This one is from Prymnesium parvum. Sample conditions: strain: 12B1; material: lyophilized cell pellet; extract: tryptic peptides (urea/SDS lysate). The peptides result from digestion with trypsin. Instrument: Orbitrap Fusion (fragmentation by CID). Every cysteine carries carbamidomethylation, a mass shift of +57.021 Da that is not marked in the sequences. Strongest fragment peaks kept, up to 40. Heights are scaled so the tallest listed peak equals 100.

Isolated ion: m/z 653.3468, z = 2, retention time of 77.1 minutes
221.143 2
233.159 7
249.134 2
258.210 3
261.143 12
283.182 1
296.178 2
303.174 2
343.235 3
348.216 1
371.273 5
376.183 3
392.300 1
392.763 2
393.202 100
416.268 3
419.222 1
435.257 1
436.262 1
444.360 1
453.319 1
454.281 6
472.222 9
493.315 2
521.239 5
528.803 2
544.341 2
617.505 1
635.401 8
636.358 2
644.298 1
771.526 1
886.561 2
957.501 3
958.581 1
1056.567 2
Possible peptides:
- TFVADNLQLGAR with an M+1 precursor | 85%
Modifications: none; Calculated monoisotopic mass: 1303.6884 Da; Share of listed intensity explained: 6%; Backbone bonds with an ion: 5 of 11; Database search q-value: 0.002; Protein: Formamidase (AB1Y20_003562, A0AB34J484); Species: Prymnesium parvum; Order not shown by the fragments: T1-F2, D5-Q8, G10-R12
Assignments: 303.174 = y3+, 416.268 = y4+, 957.501 = y9+, 1056.567 = y10+, 528.803 = y10++, 419.222 = b4+